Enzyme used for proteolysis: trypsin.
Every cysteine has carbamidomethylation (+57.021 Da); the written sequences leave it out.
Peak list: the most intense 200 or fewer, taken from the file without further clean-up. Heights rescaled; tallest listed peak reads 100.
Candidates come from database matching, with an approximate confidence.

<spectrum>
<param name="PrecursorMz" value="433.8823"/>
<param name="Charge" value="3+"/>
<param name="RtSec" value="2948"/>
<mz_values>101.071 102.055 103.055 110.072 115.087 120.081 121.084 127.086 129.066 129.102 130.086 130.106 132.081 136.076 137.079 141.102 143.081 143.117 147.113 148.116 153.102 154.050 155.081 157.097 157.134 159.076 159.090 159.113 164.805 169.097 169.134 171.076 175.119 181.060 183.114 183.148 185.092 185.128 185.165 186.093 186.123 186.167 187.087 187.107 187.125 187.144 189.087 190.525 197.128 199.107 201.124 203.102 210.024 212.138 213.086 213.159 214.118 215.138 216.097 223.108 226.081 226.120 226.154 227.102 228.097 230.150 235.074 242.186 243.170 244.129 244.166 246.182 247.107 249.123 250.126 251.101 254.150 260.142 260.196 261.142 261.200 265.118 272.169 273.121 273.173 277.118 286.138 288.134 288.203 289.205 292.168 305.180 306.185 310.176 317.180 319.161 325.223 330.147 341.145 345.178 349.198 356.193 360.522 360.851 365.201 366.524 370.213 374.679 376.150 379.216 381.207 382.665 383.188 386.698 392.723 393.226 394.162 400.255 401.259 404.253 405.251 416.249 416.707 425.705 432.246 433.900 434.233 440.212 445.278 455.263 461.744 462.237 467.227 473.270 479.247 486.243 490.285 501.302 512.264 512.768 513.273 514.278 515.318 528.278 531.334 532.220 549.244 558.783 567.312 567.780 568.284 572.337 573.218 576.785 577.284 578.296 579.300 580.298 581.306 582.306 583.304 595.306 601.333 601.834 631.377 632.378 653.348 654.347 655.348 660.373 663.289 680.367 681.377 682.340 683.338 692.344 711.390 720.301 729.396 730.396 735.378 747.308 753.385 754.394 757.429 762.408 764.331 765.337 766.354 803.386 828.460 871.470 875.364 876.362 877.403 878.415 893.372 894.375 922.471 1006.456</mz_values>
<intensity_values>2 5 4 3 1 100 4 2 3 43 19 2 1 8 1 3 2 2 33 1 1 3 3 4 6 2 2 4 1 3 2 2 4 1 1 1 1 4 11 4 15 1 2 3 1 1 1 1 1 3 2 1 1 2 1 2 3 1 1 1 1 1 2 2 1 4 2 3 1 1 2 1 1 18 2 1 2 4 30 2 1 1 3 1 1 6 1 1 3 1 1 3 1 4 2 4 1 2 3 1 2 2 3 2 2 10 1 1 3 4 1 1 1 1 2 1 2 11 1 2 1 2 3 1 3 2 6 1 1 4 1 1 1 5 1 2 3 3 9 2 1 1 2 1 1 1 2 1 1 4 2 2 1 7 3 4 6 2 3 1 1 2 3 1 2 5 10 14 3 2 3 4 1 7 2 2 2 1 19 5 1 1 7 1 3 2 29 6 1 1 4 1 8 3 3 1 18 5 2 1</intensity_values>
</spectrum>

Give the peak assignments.
102.055,imm. E
120.081,imm. F
121.084,imm. F isotope
129.102,y1-H2O
130.086,y1-NH3
130.106,y1-H2O isotope
136.076,imm. Y
137.079,imm. Y isotope
147.113,y1
148.116,y1 isotope
242.186,y2-H2O
243.170,y2-NH3
249.123,a2
250.126,a2 isotope
260.196,y2
261.200,y2 isotope
277.118,b2
461.744,y7^2+
486.243,internal TNNR
512.264,y8^2+
512.768,y8^2+ isotope
513.273,y8^2+ 2nd isotope
549.244,internal NRYD
567.780,y9-H2O^2+
568.284,y9-H2O^2+ isotope
576.785,y9^2+
577.284,y9^2+ isotope
922.471,y7

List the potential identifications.
FETNNRYDIK - high, 98%

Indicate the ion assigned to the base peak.
m/z 120.081: imm. F, the immonium ion of phenylalanine.

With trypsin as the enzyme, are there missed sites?
missed=1; after R6.